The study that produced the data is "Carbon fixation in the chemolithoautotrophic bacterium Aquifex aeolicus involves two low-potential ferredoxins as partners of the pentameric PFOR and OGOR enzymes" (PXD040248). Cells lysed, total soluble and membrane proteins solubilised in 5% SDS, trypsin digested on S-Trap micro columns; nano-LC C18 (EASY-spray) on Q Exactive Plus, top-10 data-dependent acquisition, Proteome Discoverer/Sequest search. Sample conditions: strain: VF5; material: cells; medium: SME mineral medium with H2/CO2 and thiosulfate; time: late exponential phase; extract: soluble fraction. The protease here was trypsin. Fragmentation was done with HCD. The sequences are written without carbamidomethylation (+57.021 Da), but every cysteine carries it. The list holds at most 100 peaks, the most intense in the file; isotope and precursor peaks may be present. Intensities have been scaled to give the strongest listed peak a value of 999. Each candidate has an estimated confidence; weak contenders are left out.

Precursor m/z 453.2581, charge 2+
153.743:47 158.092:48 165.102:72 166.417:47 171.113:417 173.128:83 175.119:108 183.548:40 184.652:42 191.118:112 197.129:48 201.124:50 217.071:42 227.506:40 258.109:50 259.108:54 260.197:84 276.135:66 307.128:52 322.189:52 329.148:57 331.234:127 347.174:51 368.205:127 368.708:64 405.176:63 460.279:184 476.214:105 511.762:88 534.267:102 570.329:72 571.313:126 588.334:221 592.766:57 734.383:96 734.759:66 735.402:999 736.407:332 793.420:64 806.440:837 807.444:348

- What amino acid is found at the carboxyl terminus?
  Lysine [K].

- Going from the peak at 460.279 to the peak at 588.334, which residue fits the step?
  Spacing 128.055 -> glutamine (Q), residue mass 128.059.

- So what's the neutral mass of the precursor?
  904.502 Da = 2 × (m/z − 1.00728).

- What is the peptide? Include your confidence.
  VAFQEALK
Assignment confidence: 99%

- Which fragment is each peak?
  171.113 (b2+); 258.109 (internal QE); 260.197 (y2+); 276.135 (internal FQ); 331.234 (y3+); 347.174 (internal AFQ); 368.205 (y6++); 368.708 (y6++ 13C); 405.176 (internal FQE); 460.279 (y4+); 476.214 (internal AFQE); 570.329 (y5-H2O+); 571.313 (y5-NH3+); 588.334 (y5+); 735.402 (y6+); 736.407 (y6+ 13C); 806.440 (y7+); 807.444 (y7+ 13C)